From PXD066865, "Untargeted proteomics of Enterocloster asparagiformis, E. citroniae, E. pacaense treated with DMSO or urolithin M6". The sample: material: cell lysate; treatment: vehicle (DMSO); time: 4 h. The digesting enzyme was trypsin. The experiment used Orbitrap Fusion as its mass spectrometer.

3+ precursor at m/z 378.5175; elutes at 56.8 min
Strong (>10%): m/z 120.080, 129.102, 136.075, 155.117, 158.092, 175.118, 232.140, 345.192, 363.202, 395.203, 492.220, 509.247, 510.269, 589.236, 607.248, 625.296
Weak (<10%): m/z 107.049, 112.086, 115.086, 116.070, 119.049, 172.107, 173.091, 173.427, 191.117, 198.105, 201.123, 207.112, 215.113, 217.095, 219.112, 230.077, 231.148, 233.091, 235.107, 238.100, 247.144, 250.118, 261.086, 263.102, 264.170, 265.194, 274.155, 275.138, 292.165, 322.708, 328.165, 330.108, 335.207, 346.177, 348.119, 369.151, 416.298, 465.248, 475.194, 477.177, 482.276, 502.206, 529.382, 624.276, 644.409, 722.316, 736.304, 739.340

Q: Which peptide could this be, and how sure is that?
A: KYAFDNYGR
Certainty: 0.99

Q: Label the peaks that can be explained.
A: 112.086 -> R-NH3 immonium, 120.080 -> F immonium, 136.075 -> Y immonium, 158.092 -> y1-NH3, 175.118 -> y1, 191.117 -> AF-CO internal, 198.105 -> y3 2+, 207.112 -> YA-CO internal, 215.113 -> y2-NH3, 219.112 -> AF internal, 230.077 -> DN internal, 232.140 -> y2, 235.107 -> YA internal, 263.102 -> FD internal, 264.170 -> a2, 274.155 -> b2-H2O, 275.138 -> b2-NH3, 292.165 -> b2, 335.207 -> a3, 345.192 -> b3-H2O, 346.177 -> b3-NH3, 363.202 -> b3, 395.203 -> y3, 482.276 -> a4, 492.220 -> y4-NH3, 509.247 -> y4, 510.269 -> b4, 607.248 -> y5-NH3, 624.276 -> y5, 625.296 -> b5, 722.316 -> b6-NH3, 739.340 -> b6

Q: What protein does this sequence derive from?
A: Cell wall-binding repeat protein (CLOSTASPAR_06707, C0DBQ0, [Clostridium] asparagiforme), residues 335 to 343 (not unique: other genes encoding it, 2).

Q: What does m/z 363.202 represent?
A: m/z 363.202 represents b3, namely the first 3 residues (KYA), charge 1+.

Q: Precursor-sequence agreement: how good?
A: The calculated m/z equals 378.5173; accordingly, the error equals +0.5 ppm.